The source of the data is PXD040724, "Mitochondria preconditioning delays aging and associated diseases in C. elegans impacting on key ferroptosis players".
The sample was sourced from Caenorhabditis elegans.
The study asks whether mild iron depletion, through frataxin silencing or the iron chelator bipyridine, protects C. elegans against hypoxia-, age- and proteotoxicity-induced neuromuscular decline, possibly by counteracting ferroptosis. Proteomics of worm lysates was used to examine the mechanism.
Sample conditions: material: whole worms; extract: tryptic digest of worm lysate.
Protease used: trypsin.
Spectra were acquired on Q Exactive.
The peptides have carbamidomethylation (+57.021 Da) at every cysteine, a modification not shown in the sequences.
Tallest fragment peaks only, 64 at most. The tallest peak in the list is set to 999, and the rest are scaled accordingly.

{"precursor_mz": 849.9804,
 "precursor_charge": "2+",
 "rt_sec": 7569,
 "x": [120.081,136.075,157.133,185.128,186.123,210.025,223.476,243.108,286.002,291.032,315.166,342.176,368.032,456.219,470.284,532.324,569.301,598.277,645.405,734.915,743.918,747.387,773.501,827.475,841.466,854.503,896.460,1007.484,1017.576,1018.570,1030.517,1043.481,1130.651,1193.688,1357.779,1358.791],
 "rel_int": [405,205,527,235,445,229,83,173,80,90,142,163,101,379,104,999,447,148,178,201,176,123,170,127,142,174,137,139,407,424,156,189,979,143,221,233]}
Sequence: NVQNIIDEKLPFLR
Match confidence: confident, 99%
Molecular formula: C77H127N21O22; Calculated monoisotopic mass: 1697.9465 Da; Explained intensity: 64%; Cleavages seen: 7 of 13; Taxon: Caenorhabditis elegans; Precursor neutral mass: 1697.946 Da
What each peak is: y4 at 532.32; y9 at 1130.65; b5 at 569.30; a2 at 186.12; y8 isotope at 1018.57; y8 at 1017.58; Imm-F at 120.08; b4 at 456.22; y11 isotope at 1358.79; y11 at 1357.78; y12-NH3^2+ at 734.92; y5 at 645.41; QN internal at 243.11; y6 at 773.50; b3 at 342.18; p-NH3^2+ at 841.47